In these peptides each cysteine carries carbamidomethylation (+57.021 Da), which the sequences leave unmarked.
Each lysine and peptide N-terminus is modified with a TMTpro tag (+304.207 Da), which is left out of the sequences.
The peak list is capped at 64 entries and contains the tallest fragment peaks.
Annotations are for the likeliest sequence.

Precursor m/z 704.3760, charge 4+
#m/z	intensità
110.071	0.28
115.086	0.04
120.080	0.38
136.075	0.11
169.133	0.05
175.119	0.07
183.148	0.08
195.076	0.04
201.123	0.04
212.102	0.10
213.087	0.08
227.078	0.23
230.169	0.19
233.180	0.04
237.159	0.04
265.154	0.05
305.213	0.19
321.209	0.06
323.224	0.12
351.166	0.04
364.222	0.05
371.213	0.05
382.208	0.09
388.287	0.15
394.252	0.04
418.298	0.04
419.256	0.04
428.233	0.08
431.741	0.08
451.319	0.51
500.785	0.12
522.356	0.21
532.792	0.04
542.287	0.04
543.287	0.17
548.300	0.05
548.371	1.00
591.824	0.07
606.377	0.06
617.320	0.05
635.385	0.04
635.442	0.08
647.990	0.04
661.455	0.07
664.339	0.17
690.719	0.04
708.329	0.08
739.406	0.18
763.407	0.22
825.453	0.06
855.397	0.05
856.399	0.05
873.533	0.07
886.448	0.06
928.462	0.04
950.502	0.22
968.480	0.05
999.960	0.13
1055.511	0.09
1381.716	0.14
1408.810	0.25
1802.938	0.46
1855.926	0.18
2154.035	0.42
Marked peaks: 548.37 [y2] | 451.32 [y1] | 2154.04 [b13] | 120.08 [imm. F] | 110.07 [imm. H] | 305.21 [tag ion] | 1055.51 [b6] | 708.33 [b3] | 873.53 [y5] | 661.46 [y3] | 968.48 [b5] | 548.30 [b2] | 856.40 [b4 13C] | 855.40 [b4] | 419.26 [b1] | 647.99 [b11+++]
Candidate: NECFLSHKDDSPDLPK, probability 99%
Monoisotopic mass: 2813.4840 Da; Explained intensity: 40%; Order taken from the database: H7-S11, P12-D13

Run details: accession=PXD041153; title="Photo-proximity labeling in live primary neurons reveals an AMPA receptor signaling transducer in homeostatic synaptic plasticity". Origin (species): Rattus norvegicus. The peptides result from digestion with trypsin. Source instrument: Orbitrap Exploris 480. Charge deconvolution was applied to those fragments whose charge was readable.